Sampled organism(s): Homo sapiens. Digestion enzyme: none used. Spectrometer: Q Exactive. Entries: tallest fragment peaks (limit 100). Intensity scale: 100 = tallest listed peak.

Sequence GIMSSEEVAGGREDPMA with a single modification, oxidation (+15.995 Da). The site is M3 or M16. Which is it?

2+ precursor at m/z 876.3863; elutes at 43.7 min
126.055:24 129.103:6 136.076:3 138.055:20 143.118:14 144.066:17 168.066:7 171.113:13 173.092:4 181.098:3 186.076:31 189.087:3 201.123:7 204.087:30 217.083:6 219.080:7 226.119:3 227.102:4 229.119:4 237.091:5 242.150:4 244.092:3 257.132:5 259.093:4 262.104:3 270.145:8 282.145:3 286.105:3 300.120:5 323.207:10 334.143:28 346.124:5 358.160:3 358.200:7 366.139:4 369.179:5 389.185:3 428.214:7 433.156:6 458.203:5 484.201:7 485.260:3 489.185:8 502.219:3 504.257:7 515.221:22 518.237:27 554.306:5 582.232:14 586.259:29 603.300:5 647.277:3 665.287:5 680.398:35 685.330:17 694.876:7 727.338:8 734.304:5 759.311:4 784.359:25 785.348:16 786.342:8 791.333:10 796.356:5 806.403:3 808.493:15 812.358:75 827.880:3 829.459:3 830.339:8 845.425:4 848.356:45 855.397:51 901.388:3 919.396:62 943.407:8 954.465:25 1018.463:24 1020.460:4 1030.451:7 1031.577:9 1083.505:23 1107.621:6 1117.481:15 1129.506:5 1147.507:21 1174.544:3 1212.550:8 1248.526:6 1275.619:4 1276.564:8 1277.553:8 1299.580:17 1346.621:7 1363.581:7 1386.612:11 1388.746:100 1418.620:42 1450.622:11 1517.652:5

It is on M16, making the peptide GIMSSEEVAGGREDPM(+15.99)A. Fits M16, not M3: y8 at 848.356, y9 at 919.396 and b14 at 1418.620.

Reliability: 0.99
Fragment assignments: y9 at 919.396 | y9-CH4SO at 855.397 | y8 at 848.356 | b14 at 1418.620 | y3 at 334.143 | y10-CH4SO at 954.465 | y8-CH4SO at 784.359 | y11-CH4SO at 1083.505 | y11 at 1147.507 | y13-CH4SO at 1299.580 | a2 at 143.118 | b2 at 171.113 | y14-CH4SO at 1386.612 | y14 at 1450.622 | y7 at 791.333 | y8-H2O at 830.339 | y7-CH4SO at 727.338 | y3-CH4SO at 270.145 | y12-CH4SO at 1212.550 | y2-H2O at 219.080 | y13 at 1363.581 | int(SSEE) at 433.156 | y2 at 237.091 | b7 at 734.304 | int(SEE) at 346.124 | b5-H2O at 458.203 | y11-H2O at 1129.506 | y15-CH4SO at 1517.652 | y2-CH4SO at 173.092 | y9-H2O at 901.388 | b12 at 1174.544 | b4 at 389.185 | int(EEV) at 358.160